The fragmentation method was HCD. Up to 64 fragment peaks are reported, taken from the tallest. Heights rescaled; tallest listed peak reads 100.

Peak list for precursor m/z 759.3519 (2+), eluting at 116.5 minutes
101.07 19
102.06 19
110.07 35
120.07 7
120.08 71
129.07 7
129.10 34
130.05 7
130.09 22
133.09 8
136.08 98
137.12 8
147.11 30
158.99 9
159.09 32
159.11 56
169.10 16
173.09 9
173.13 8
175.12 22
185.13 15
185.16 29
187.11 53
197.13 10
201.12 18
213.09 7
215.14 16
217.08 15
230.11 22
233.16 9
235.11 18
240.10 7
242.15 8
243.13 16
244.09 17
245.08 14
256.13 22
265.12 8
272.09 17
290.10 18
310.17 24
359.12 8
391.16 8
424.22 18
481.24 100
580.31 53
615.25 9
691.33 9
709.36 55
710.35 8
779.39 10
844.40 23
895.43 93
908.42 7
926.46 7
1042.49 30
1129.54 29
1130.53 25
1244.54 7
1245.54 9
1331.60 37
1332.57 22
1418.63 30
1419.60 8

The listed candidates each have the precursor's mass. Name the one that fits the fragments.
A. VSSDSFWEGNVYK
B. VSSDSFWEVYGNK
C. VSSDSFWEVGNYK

C

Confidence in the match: very strong, 99%
Fragment assignments: [(147.11, "y1 +K"), (310.17, "y2 +Y"), (424.22, "y3 +N"), (481.24, "y4 +G"), (580.31, "y5 +V"), (709.36, "y6 +E"), (895.43, "y7 +W"), (1042.49, "y8 +F"), (1129.54, "y9 +S"), (1244.54, "y10 +D"), (1331.60, "y11 +S"), (1418.63, "y12 +S"), (187.11, "b2 +VS"), (129.10, "y1-H2O"), (130.09, "y1-NH3"), (691.33, "y6-H2O"), (169.10, "b2-H2O"), (256.13, "b3-H2O"), (159.11, "a2"), (235.11, "int(SF)"), (272.09, "int(SSD-H2O)"), (290.10, "int(SSD)"), (102.06, "E immonium"), (120.08, "F immonium"), (136.08, "Y immonium"), (159.09, "W immonium"), (1245.54, "y10 13C")]